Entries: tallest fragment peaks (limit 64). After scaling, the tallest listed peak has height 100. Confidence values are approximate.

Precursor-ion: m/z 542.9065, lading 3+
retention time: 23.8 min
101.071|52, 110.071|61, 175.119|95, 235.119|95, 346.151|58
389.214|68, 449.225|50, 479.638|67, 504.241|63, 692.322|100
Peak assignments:
101.071	immonium Q
110.071	immonium H
175.119	y1
235.119	b2
346.151	b3-H2O
389.214	y3
504.241	y4
692.322	y6
Proposed peptide: HPEAQEDQSTDVDR 0.90
PTMs: none
Calculated monoisotopic mass: 1625.6918 Da
Precursor mass error: +3.6 ppm
Intensity explained: 83%
Bonds covered: 5 of 13
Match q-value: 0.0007
Source protein: Sushi, nidogen and EGF-like domain-containing protein 1 (SNED1, F6RXB8)
Organism: Equus caballus
Precursor neutral mass: 1625.698 Da

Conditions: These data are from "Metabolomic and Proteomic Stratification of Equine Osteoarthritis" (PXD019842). Taxonomy: Equus caballus. Conditions of this sample: material: synovial fluid; extract: ProteoMiner depleted. Enzymatic digestion was performed using trypsin. Instrument used: Q Exactive.